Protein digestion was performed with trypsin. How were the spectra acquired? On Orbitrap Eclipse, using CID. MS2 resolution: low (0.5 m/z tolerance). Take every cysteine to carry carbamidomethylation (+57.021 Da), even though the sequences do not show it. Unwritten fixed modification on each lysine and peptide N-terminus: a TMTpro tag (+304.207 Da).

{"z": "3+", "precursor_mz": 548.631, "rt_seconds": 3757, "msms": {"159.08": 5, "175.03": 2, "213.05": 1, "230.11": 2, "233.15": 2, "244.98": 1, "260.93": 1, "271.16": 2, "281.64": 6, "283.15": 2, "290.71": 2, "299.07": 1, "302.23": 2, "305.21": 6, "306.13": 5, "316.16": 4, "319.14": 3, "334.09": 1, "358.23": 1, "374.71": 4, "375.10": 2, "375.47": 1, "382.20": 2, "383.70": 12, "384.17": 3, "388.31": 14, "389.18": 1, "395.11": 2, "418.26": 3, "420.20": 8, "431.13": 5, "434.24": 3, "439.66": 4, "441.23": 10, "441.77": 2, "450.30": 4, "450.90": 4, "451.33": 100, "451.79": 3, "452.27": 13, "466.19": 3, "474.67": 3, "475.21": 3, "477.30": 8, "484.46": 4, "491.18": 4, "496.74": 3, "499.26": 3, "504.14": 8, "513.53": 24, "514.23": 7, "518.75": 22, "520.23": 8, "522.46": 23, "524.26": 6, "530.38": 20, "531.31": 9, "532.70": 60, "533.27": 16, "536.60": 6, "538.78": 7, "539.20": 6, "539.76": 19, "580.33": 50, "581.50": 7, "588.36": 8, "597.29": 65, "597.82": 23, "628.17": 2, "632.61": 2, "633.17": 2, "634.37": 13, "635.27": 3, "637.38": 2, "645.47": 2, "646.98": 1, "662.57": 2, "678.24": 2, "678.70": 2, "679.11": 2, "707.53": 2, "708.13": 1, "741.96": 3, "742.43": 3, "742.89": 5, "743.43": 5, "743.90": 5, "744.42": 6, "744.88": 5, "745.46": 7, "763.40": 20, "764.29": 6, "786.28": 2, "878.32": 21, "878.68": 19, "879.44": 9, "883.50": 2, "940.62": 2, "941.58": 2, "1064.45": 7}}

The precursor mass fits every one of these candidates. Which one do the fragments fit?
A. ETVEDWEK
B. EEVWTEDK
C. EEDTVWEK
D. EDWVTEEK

A

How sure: 0.98
What each peak is: imm W = 159.08, y3 2+ = 383.70, y4 2+ = 441.23, y1 = 451.33, b6 2+ = 532.70, y2 = 580.33, y2 M+1 = 581.50, b7-H2O 2+ = 588.36, b7 2+ = 597.29, b3 = 634.37, b3 M+1 = 635.27, b4 = 763.40, b4 M+1 = 764.29, b5 = 878.32, b6 = 1064.45